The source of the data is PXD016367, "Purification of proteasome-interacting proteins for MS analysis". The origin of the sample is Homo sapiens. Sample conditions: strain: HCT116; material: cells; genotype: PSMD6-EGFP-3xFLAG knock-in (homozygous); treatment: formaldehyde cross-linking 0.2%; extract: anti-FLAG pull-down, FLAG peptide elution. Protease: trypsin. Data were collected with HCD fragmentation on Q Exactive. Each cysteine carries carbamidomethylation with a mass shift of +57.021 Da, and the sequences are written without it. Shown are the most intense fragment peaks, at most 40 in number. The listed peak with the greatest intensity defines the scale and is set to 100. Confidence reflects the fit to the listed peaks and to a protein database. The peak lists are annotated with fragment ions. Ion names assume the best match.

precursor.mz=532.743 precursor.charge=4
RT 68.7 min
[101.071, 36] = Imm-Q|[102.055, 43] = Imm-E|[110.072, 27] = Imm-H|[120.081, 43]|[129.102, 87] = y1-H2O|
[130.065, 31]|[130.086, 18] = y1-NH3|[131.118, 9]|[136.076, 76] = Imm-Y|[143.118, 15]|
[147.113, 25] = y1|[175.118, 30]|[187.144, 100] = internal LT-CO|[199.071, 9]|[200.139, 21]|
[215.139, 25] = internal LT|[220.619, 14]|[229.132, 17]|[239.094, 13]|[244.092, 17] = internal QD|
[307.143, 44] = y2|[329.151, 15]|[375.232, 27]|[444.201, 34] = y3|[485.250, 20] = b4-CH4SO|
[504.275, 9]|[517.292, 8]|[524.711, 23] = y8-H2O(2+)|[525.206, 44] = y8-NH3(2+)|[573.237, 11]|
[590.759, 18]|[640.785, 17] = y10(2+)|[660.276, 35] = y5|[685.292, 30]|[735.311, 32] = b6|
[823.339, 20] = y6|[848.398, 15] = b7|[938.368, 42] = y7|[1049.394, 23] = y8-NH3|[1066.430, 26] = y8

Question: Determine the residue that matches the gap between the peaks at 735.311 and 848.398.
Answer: The gap comes to 113.087. The residue that fits is leucine or isoleucine (L/I), residue mass 113.084.

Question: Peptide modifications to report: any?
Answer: Yes. Mods: oxidation on M4.

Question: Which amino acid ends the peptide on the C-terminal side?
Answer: That is lysine (K).

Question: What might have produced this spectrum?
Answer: KSWM[Oxidation]EGLTLQDYSEHCK (high)

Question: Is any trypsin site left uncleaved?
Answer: No cut occurred after K1, so the count is 1.